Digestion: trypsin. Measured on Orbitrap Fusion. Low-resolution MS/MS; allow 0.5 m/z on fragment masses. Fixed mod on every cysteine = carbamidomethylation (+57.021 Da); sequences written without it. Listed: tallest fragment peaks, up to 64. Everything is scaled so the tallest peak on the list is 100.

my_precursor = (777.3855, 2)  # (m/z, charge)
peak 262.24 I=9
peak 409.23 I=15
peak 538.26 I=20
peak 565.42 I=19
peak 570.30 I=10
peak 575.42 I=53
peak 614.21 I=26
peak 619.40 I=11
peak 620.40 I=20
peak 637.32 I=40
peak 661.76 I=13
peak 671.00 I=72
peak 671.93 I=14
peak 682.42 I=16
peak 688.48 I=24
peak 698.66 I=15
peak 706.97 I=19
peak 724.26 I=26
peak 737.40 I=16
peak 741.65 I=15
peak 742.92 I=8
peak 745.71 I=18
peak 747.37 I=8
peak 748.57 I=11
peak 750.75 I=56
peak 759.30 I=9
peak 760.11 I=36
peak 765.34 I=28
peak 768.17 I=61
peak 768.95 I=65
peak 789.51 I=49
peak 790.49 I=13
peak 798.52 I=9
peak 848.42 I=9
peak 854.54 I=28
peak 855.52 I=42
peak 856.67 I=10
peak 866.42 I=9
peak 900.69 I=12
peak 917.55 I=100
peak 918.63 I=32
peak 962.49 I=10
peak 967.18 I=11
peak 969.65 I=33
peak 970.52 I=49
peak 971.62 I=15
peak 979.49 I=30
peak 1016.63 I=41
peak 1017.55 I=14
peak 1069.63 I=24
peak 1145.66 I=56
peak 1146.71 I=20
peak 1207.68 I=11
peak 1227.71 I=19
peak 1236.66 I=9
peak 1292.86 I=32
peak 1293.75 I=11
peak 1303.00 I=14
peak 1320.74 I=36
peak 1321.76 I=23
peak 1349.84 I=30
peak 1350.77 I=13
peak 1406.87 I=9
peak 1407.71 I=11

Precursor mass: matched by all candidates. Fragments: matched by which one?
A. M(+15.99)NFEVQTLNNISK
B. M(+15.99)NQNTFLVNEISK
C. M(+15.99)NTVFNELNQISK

A. The matched b and y ions number 18 for A, 6 for B and 6 for C.

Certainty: 99%
Peak annotations: 262.24 is b2; 409.23 is b3; 538.26 is b4; 575.42 is y5; 619.40 is b5-H2O; 620.40 is b5-NH3; 637.32 is b5; 688.48 is y6; 737.40 is a6; 747.37 is b6-H2O; 765.34 is b6; 768.17 is p-H2O²⁺; 789.51 is y7; 790.49 is y7 M+1; 848.42 is b7-H2O; 866.42 is b7; 917.55 is y8; 918.63 is y8 M+1; 962.49 is b8-NH3; 979.49 is b8; 1016.63 is y9; 1017.55 is y9 M+1; 1145.66 is y10; 1146.71 is y10 M+1; 1207.68 is b10; 1292.86 is y11; 1293.75 is y11 M+1; 1320.74 is b11; 1321.76 is b11 M+1; 1406.87 is y12; 1407.71 is b12